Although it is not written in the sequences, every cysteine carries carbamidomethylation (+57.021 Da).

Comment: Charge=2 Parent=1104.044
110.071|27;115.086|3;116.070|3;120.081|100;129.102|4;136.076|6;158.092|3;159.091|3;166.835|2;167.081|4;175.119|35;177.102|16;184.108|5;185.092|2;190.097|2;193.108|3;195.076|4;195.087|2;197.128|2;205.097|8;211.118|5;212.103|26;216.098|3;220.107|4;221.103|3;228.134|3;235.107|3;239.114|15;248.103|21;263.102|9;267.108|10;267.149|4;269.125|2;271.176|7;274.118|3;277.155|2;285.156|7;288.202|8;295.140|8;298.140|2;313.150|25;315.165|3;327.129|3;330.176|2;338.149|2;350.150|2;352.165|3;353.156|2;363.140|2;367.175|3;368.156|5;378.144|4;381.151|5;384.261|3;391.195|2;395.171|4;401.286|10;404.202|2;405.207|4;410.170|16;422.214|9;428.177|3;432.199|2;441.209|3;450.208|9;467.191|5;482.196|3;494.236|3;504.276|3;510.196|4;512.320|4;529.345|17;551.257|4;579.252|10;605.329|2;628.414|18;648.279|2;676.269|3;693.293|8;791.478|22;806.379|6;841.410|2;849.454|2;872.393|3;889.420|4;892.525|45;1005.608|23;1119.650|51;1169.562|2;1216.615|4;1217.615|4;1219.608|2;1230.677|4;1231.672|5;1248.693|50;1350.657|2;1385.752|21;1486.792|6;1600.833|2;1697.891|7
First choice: [Carbamyl]-GFFDPNTHENLTYVQLLR [very likely, 90%]
PTMs: carbamylation on the N-terminus
Calculated monoisotopic mass: 2206.0807 Da
Protein: Epiplakin (EPPK1, P58107)
Protein's organism: Homo sapiens
Order not fixed by the main ion series: G1-F2
Ion assignments:
120.081: imm(F)
1119.650: y9
1248.693: y10
892.525: y7
175.119: y1
110.071: imm(H)
212.103: int(PN)
313.150: int(PNT)
1005.608: y8
791.478: y6
248.103: b2
1385.752: y11
628.414: y5
529.345: y4
410.170: int(FFD)
239.114: int(TH)
579.252: int(PNTHE)
267.108: int(HE)
401.286: y3
263.102: int(FD)
450.208: int(PNTH)
295.140: int(PNT-H2O)
288.202: y2
693.293: int(PNTHEN)
271.176: y2-NH3
1697.891: y14
136.076: imm(Y)
1486.792: y12
381.151: int(HEN)
184.108: int(PN-CO)
368.156: int(THE)
211.118: int(TH-CO)
1231.672: y10-NH3
1230.677: y10-H2O
220.107: a2
395.171: b3
510.196: b4
512.320: y4-NH3
221.103: int(TH-H2O)
158.092: y1-NH3
428.177: int(DPNT)
482.196: int(NTHE)
367.175: a3
228.134: int(NL)
384.261: y3-NH3
216.098: int(NT)
235.107: int(FD-CO)
494.236: int(HENL)
327.129: int(DPN)
849.454: y14^2
1600.833: y13
391.195: int(YVQ)
363.140: int(HEN-H2O)
353.156: int(NTH)

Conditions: The sample was sourced from Homo sapiens. Sample conditions: clinical group: histologically normal; time: adult; material: CD4+ T cells; extract: basic reversed-phase peptide fractionation; method: basic reversed-phase fractionation, LTQ Orbitrap Velos; fraction: 01. For digestion, trypsin was used. Method used for fragmentation: HCD.